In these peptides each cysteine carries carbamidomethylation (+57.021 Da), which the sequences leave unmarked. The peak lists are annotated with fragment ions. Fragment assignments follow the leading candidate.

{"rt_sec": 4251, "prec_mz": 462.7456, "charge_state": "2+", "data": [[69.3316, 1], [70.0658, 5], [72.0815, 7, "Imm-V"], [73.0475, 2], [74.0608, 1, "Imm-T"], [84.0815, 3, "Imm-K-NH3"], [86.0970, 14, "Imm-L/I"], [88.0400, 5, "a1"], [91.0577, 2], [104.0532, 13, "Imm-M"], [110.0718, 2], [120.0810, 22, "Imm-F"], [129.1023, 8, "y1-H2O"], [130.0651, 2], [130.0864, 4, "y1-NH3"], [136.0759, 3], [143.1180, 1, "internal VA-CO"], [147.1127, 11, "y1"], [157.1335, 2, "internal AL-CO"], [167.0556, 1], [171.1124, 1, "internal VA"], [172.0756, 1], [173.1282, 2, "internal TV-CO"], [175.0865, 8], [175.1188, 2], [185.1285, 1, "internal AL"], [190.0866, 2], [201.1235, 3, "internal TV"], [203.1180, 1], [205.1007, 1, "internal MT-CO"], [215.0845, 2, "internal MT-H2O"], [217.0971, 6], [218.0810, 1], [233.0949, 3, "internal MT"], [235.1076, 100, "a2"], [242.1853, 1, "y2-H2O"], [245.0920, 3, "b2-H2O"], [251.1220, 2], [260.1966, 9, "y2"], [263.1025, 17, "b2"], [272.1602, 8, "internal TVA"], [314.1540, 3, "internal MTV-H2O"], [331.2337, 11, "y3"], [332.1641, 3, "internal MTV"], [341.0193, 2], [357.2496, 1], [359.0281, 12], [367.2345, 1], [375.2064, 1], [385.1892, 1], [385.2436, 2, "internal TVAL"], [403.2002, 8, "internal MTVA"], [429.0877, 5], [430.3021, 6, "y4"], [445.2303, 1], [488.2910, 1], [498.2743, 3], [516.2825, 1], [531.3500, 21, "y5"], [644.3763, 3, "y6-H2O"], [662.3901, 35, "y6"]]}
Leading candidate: DFMTVALK
Certainty: very high, 99%
Chemical formula: C42H69N9O12S; Backbone bonds with an ion: 6 of 7; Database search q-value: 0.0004; Measured neutral mass: 923.477 Da; Order not fixed by the main ion series: D1-F2

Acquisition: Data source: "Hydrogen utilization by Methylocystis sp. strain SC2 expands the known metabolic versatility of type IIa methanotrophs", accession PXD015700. Taxon: Methylocystis hydrogenophila. Conditions of this sample: strain: SC2; material: cells. Peptides were produced with trypsin as the protease. Mass spectrometer used: Q Exactive.